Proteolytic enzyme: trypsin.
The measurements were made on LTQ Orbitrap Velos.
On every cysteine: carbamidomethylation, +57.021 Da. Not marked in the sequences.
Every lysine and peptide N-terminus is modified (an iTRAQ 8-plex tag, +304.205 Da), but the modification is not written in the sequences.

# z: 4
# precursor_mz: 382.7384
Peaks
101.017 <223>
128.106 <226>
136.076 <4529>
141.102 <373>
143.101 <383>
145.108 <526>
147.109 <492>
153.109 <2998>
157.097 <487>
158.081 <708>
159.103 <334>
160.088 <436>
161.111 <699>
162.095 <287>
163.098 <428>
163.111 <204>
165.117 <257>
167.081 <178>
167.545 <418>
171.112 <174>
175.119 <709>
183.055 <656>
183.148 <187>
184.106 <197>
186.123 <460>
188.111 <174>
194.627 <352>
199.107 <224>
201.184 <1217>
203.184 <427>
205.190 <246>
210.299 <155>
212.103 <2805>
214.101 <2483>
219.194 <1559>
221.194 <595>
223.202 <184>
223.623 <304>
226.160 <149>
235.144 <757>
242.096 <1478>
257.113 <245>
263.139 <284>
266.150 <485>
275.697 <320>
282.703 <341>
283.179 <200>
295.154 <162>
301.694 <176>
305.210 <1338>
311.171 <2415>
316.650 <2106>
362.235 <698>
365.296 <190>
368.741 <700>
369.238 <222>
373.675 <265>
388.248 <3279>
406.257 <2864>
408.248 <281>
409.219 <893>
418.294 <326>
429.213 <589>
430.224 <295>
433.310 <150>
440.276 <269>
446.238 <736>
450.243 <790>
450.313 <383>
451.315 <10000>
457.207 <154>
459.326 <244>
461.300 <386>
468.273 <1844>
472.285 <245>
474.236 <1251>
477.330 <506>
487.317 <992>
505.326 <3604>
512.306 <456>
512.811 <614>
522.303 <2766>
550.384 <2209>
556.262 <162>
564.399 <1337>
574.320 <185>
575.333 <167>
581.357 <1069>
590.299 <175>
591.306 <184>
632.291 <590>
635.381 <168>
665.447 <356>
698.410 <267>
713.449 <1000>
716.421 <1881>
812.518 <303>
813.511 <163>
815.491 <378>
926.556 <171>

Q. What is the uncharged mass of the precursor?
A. Evaluating 4 × (m/z − 1.00728) gives 1526.924 Da.

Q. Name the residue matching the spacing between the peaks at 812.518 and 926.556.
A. The distance between the peaks is 114.038, which fits the residue mass of asparagine (N), 114.043.

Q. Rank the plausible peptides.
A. TVPNVYVK, almost certain

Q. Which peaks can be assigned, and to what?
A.
ion	m/z
Y immonium	136.076
y1 2+	226.160
y2 2+	275.697
intact tag	305.210
internal-VPN	311.171
b1	406.257
y1	451.315
internal-PNVY	474.236
a2	477.330
b2-H2O	487.317
b2	505.326
y6 2+	512.306
y2	550.384
b4-H2O	698.410
y3	713.449
b4	716.421
y4	812.518
b5	815.491
y5	926.556

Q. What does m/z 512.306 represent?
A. m/z 512.306 is labelled y6 2+, which refers to the last 6 residues (PNVYVK), charge 2+.

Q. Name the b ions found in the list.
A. b1, b2, b4 and b5.

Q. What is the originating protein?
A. Glutaredoxin (GLRX1, B7GDY5), residues 71 to 78.